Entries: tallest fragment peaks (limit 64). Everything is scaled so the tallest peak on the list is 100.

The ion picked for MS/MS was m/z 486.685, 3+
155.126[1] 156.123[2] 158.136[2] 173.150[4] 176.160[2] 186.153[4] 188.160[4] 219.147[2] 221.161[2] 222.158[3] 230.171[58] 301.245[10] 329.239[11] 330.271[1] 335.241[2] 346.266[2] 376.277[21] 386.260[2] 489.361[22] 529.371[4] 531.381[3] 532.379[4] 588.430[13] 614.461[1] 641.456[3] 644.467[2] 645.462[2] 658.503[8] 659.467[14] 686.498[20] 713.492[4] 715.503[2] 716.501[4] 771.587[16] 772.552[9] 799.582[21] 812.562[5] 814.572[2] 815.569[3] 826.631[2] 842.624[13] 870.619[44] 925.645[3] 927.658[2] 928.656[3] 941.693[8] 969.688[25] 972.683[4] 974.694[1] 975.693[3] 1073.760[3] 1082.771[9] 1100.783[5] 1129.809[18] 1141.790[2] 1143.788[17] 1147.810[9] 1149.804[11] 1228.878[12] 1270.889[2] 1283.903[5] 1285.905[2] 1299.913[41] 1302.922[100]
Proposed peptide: (tmt)-VK(tmt)LAVLK(tmt)
Confidence: 99%
Mods: a TMT 6/10/11-plex tag on the N-terminus, a TMT 6/10/11-plex tag on K2 and a TMT 6/10/11-plex tag on K7
Monoisotopic mass: 1457.0314 Da
Share of listed intensity explained: 54%
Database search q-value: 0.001
From protein: Ubiquitin-ribosomal protein eS31 fusion protein (RPS27A, P62979)
Residues: 98-104
Peak identities: 230.171 intact tag; 301.245 a1+; 329.239 b1+; 335.241 b2-NH3++; 376.277 y1+; 489.361 y2+; 588.430 y3+; 641.456 y4-H2O+; 658.503 a2+; 659.467 y4+; 686.498 b2+; 771.587 a3+; 772.552 y5+; 799.582 b3+; 842.624 a4+; 870.619 b4+; 941.693 a5+; 969.688 b5+; 1082.771 b6+; 1129.809 y6+

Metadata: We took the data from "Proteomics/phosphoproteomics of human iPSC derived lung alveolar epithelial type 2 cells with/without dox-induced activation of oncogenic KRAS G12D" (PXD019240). Organism: Homo sapiens. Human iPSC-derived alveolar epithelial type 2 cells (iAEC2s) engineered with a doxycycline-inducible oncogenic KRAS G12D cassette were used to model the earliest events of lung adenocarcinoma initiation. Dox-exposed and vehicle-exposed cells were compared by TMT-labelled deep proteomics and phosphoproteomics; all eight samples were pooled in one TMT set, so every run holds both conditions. Sample conditions: strain: iPSC line with NKX2-1 GFP and SFTPC tdTomato reporters; material: iPSC-derived alveolar epithelial type 2 cells; genotype: doxycycline-inducible KRAS G12D in AAVS1; extract: whole proteome; tmt mix: doxycycline vs vehicle. Proteins were subjected to digestion with trypsin. Spectra were acquired on Q Exactive HF-X. Multiply charged fragments may be listed at their singly charged m/z, since the data were charge-deconvoluted.